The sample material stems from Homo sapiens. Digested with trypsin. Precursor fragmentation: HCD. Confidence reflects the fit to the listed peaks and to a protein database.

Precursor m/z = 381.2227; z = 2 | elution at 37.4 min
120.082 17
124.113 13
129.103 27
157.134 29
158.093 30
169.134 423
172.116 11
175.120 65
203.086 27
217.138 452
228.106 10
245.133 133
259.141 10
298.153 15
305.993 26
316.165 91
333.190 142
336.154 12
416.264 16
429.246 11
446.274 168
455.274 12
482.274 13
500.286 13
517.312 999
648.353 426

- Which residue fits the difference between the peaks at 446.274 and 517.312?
  The gap is 71.038, which matches alanine (A), residue mass 71.037.

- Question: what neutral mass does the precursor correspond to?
  Neutral mass = 2 × (m/z − 1.00728) = 760.431 Da.

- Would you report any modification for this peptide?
  No, none to report.

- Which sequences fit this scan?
    IMAIGTR | 99%

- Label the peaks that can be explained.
  175.120 -> y1; 333.190 -> y3; 446.274 -> y4; 517.312 -> y5; 648.353 -> y6; 245.133 -> b2; 158.093 -> y1-17; 259.141 -> y2-17; 500.286 -> y5-17; 217.138 -> a2; 203.086 -> internal-MA

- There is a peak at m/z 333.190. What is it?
  The annotation at m/z 333.190 is y3, which stands for the last 3 residues (GTR), charge 1+.

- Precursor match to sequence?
  Since the calculated m/z is 381.2205, the error works out to +5.6 ppm.